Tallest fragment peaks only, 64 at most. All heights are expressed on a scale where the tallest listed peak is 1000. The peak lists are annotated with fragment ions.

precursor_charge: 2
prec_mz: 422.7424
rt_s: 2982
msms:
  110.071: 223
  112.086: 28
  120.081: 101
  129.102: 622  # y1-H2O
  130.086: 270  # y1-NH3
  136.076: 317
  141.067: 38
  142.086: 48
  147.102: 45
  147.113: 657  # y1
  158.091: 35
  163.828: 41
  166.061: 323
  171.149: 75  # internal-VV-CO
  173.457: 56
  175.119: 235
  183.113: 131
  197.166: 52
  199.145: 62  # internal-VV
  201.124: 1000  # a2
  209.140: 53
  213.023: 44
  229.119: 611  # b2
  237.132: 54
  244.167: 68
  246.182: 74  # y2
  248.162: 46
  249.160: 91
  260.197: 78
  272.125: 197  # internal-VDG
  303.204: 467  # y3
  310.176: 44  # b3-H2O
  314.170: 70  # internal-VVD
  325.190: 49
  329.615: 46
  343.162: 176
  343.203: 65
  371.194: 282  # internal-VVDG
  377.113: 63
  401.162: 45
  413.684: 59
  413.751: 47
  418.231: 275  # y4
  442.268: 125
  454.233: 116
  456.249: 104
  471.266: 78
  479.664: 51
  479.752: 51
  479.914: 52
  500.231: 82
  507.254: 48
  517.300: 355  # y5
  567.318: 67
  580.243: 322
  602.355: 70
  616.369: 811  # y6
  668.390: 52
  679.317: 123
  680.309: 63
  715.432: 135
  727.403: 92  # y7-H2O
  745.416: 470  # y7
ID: VEVVDGVK
Match confidence: 0.99
Other possibilities: none in contention
Mods: none
Monoisotopic mass: 843.4702 Da
Mass error: +0.1 ppm
Protein match: Cell surface hyaluronidase CEMIP2 (CEMIP2, Q9UHN6)
Taxon: Homo sapiens
Order taken from the database: none

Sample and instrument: The sample under study is from Homo sapiens. Sample details: material: immortalized podocytes, streptavidin pulldown; treatment: BioID bait Rac1; genotype: nucleotide-free mutant. Cleaved with trypsin. Mass spectrometer used: Orbitrap Fusion.